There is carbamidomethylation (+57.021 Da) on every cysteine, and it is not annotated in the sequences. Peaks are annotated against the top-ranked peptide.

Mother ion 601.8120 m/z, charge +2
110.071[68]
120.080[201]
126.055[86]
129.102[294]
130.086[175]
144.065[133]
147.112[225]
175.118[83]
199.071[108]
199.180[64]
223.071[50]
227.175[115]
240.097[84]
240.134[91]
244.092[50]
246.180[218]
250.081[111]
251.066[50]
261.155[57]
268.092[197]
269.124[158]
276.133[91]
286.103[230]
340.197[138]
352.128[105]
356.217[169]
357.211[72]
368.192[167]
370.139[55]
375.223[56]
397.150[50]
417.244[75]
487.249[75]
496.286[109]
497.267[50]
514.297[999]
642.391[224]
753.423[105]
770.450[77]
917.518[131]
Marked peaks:
imm. F 120.08
y_1-H2O 129.10
y_1-NH3 130.09
a_1 144.07
y_1 147.11
y_2 246.18
b_2-H2O 268.09
int. PGN 269.12
int. FQ 276.13
b_2 286.10
int. PGNV 368.19
y_4 417.24
y_5-NH3 497.27
y_5 514.30
y_6 642.39
y_7-NH3 753.42
y_7 770.45
y_8 917.52
Peptide: [+42.0106]-ENFQKPGNVK
Estimated confidence: 0.99
PTMs: acetylation on the N-terminus
Calculated monoisotopic mass: 1201.6091 Da
Error: +0.3 ppm
Protein: MICOS complex subunit MIC26 (APOO, Q9BUR5)
Neutral mass: 1201.609 Da
Residues whose order the peaks leave open: E1-N2, G7-N8

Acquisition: Sample species: Homo sapiens. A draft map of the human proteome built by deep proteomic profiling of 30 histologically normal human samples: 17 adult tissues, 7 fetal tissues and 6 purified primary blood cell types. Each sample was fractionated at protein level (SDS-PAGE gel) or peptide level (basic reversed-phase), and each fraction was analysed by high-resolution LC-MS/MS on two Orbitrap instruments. Recorded for this sample: clinical group: histologically normal; time: adult; material: heart; extract: SDS-PAGE gel protein fractionation; method: gel fractionation, LTQ Orbitrap Elite; fraction: 19. Cleavage enzyme: trypsin. Fragmentation | HCD.